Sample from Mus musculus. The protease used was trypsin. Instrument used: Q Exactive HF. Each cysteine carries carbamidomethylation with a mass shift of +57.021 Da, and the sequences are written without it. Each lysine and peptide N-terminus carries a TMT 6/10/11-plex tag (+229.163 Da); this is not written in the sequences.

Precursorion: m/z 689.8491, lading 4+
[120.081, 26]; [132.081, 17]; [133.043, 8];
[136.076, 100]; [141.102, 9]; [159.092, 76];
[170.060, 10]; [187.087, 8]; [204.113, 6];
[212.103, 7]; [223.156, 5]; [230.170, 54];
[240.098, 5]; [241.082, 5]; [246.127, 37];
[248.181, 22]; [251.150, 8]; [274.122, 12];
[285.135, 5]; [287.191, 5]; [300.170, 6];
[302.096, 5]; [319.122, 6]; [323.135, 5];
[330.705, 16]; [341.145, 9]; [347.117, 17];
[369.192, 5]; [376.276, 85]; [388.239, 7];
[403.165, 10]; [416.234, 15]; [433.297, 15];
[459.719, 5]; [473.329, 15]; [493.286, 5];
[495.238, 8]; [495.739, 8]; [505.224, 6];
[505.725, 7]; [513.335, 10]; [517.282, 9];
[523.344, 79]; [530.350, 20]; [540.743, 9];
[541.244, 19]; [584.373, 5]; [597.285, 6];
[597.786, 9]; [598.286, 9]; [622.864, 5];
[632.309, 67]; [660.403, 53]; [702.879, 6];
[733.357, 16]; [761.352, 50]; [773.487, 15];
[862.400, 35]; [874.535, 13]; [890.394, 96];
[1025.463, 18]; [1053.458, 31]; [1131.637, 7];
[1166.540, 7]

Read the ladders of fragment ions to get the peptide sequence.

With a charge of 4+, the precursor at m/z 689.8491 amounts to 2755.367 Da as a neutral molecule.

y ladder, starting at 19.018 for water plus a proton, read from the C-terminus:
y1 376.276: +357.258 = K(+229.16)
y2 523.344: +147.068 = F
y3 660.403: +137.059 = H
y4 773.487: +113.084 = L/I
y5 874.535: +101.048 = T
y7 1131.637: +257.102 = maybe A + W, or C(+57.02) + P, or E + Q; order not shown
MH+ exceeds the last y ion by 1624.74, corresponding to a gap (residues unknown)

Starting from a proton (1.007), the b series reads from the N-terminus:
b1 287.191: +286.184 = G with the terminal +229.16
b2 416.234: +129.043 = E
b3 517.282: +101.048 = T
b4 632.309: +115.027 = D
b5 761.352: +129.043 = E
b6 890.394: +129.042 = E
b7 1053.458: +163.064 = Y
b8 1166.540: +113.082 = L/I

Given the precursor mass, the b ion at 1166.540 and the y ion at 1131.637 break bonds that are 459.20 apart: a gap (residues unknown)

These singly charged ions give only part of the sequence: GETDEEYL[459.20 Da][257.102 Da]TLHFK. I and L are not distinguished.

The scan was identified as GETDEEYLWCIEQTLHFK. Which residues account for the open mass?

459.20 = WC(+57.02)I (calculated 459.194)
257.102 = EQ (calculated 257.101)
Its calculated mass is 2755.357 Da, and the precursor gives 2755.367.

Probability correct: 0.99
Ion assignments: 376.276 y_1+ +K, 523.344 y_2+ +F, 660.403 y_3+ +H, 330.705 y_3++, 773.487 y_4+ +L, 874.535 y_5+ +T, 1131.637 y_7+ +EQ, 622.864 y_8++ +I, 702.879 y_9++ +C, 287.191 b_1+ +G, 416.234 b_2+ +E, 517.282 b_3+ +T, 632.309 b_4+ +D, 761.352 b_5+ +E, 890.394 b_6+ +E, 1053.458 b_7+ +Y, 1166.540 b_8+ +L, 493.286 y_6-NH3++, 388.239 a_2+, 733.357 a_5+, 862.400 a_6+, 1025.463 a_7+, 223.156 internal-LH-CO, 246.127 internal-CI-CO, 251.150 internal-LH, 274.122 internal-CI, 285.135 internal-HF, 300.170 internal-LW, 319.122 internal-WC-CO, 347.117 internal-WC, 403.165 internal-CIE, 120.081 imm. F, 133.043 imm. C(cam), 136.076 imm. Y, 159.092 imm. W, 230.170 cleaved tag